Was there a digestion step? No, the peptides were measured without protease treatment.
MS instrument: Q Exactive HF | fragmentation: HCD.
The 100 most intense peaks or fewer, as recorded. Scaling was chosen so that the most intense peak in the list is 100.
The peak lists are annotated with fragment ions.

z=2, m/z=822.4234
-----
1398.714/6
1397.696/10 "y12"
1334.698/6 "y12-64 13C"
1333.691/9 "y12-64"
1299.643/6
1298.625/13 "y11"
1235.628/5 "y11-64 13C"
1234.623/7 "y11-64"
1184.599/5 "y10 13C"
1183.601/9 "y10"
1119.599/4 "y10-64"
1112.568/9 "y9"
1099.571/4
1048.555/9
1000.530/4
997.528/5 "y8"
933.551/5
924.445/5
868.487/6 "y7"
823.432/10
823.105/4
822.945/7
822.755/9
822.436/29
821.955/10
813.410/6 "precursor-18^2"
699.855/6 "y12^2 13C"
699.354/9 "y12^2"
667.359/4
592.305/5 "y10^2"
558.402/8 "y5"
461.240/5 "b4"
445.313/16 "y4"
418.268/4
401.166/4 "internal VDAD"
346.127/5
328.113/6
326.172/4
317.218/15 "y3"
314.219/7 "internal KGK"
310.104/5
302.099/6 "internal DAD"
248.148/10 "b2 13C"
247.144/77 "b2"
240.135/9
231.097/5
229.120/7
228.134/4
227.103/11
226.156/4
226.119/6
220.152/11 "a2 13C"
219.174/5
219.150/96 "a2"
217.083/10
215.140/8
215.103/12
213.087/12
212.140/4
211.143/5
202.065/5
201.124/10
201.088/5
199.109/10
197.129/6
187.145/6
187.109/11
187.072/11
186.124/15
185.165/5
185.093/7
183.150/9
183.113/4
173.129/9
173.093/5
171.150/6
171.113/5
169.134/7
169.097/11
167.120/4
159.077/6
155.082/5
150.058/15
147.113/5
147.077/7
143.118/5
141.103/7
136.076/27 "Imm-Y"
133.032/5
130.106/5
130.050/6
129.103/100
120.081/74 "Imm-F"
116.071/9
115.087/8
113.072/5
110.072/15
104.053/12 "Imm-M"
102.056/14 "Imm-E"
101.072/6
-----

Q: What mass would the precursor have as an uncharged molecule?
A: Subtract 1.00728 from the m/z and multiply the result by 2: 1642.832 Da.

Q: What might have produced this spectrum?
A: FVVDADEM(+15.99)YLKGKL
Conf.: 0.99

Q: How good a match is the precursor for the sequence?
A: The computed m/z is 822.4211; the error is therefore +2.8 ppm.